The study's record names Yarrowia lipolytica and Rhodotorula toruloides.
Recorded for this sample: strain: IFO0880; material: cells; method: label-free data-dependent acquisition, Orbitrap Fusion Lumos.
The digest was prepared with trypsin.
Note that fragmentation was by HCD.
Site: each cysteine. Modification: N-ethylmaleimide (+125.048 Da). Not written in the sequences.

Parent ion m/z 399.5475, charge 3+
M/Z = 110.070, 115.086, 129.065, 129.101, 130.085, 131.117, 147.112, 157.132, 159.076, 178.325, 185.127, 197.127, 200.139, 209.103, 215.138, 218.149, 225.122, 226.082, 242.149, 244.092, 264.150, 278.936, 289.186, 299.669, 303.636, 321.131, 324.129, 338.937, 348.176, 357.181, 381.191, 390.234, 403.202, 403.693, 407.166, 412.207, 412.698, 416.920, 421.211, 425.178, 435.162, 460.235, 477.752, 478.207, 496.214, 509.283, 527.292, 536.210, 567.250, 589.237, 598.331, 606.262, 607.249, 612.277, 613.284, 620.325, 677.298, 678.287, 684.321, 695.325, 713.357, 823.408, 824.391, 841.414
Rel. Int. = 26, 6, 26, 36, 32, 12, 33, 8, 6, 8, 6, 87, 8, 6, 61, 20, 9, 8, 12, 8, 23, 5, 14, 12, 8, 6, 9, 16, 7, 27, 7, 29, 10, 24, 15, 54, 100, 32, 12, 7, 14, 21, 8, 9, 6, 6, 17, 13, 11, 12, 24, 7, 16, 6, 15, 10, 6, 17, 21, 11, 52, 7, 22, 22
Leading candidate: EIIQDAHTAAK [0.99]
Theoretical neutral mass: 1195.6197 Da; Cleavages seen: 9 of 10; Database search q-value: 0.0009; Order not shown by the fragments: E1-I2
Peak assignments: 147.112 = y1 +K | 218.149 = y2 +A | 289.186 = y3 +A | 390.234 = y4 +T | 527.292 = y5 +H | 264.150 = y5 2+ | 598.331 = y6 +A | 299.669 = y6 2+ | 713.357 = y7 +D | 357.181 = y7 2+ | 841.414 = y8 +Q | 421.211 = y8 2+ | 477.752 = y9 2+ +I | 129.101 = y1-H2O | 130.085 = y1-NH3 | 200.139 = y2-H2O | 509.283 = y5-H2O | 348.176 = y7-H2O 2+ | 823.408 = y8-H2O | 824.391 = y8-NH3 | 412.207 = y8-H2O 2+ | 412.698 = y8-NH3 2+ | 225.122 = b2-H2O | 215.138 = a2 | 209.103 = int(AH) | 242.149 = int(IQ) | 244.092 = int(QD) | 324.129 = int(DAH) | 425.178 = int(DAHT) | 110.070 = H immonium